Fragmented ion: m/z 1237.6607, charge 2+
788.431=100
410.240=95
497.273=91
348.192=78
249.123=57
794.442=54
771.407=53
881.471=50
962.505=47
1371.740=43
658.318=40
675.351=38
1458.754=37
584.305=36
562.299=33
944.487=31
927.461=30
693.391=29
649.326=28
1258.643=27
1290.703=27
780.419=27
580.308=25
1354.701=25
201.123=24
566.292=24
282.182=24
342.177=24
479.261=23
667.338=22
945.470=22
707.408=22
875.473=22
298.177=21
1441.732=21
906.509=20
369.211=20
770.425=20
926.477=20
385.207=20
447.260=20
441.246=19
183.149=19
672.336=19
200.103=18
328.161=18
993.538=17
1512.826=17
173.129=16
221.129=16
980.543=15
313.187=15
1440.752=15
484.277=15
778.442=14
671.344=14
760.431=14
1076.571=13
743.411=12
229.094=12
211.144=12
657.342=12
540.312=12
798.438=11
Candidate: TFVVNNISSPQALSPIAQSTITVS
Posterior probability: 0.90
Mods: none | Theoretical neutral mass: 2473.3064 Da | Mass error: +0.2 ppm | Order not fixed by the main ion series: T1-F2, P10-A12, P15-S24
Labelled peaks:
mz,ion
173.129,IS-CO internal
183.149,PI-CO internal
200.103,QA internal
201.123,IS internal
211.144,PI internal
221.129,a(2)
229.094,NN internal
249.123,b(2)
282.182,PIA internal
298.177,LSP internal
313.187,VVN internal
328.161,VNN internal
342.177,NNI internal
348.192,b(3)
369.211,ALSP internal
385.207,ISSP internal
410.240,PQAL internal
441.246,VNNI internal
447.260,b(4)
497.273,PQALS internal
657.342,b(6)-H2O
658.318,b(6)-NH3
675.351,b(6)
760.431,a(7)
770.425,b(7)-H2O
771.407,b(7)-NH3
788.431,b(7)
875.473,b(8)
944.487,b(9)-H2O
945.470,b(9)-NH3
962.505,b(9)
1258.643,b(12)
1354.701,b(13)-NH3
1371.740,b(13)
1440.752,b(14)-H2O
1441.732,b(14)-NH3
1458.754,b(14)
1512.826,y(15)

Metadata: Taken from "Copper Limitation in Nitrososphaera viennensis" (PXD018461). Sample species: Nitrososphaera viennensis EN76. Sample conditions: strain: EN76; material: cells; treatment: copper limitation (TETA chelator); time: 13 days; extract: TRIzol protein extract. The proteins had been digested by trypsin. The measurements were made on Q Exactive Plus. Peaks come from MaxQuant's processed lists, in which most multiply charged fragments are given as 1+.